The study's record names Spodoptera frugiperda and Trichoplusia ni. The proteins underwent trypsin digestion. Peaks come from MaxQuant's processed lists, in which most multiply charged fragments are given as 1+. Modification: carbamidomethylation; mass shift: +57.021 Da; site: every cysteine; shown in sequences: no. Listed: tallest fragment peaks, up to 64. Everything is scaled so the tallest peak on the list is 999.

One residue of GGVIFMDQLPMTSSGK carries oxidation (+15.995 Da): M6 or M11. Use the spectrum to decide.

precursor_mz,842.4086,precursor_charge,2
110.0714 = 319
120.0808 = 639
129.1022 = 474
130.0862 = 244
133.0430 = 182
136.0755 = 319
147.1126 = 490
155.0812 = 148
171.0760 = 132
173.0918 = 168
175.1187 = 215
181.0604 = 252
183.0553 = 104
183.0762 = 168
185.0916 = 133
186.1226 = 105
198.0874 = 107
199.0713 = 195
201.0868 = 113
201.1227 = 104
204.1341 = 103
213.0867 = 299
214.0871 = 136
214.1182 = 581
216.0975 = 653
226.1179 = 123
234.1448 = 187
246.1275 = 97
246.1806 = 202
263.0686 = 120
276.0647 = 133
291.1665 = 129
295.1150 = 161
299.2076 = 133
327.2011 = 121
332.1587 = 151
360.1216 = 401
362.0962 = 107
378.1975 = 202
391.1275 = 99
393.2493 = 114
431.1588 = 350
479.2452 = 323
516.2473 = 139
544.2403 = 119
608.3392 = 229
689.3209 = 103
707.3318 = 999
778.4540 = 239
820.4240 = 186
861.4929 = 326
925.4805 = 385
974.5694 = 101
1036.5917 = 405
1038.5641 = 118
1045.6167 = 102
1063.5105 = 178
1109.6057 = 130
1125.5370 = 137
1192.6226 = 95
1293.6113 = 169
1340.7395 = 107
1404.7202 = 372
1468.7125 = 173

The modification is placed on M6, which gives GGVIFM[+15.9949]DQLPMTSSGK. Supporting ion data: y7+ at 707.3318, y8+ at 820.4240 and y10+ at 1063.5105. Fit: M6, not M11.

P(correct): 99%
Annotation: 707.33 = y7+, 120.08 = F immonium, 214.12 = b3+, 147.11 = y1+, 129.10 = y1-H2O+, 479.25 = y5+, 130.09 = y1-NH3+, 378.20 = y4+, 820.42 = y8+, 1063.51 = y10+, 1293.61 = y12-CH4SO+, 299.21 = a4+, 291.17 = y3+, 327.20 = b4+, 186.12 = a3+, 204.13 = y2+, 689.32 = y7-H2O+, 391.13 = int M[+15.9949]DQ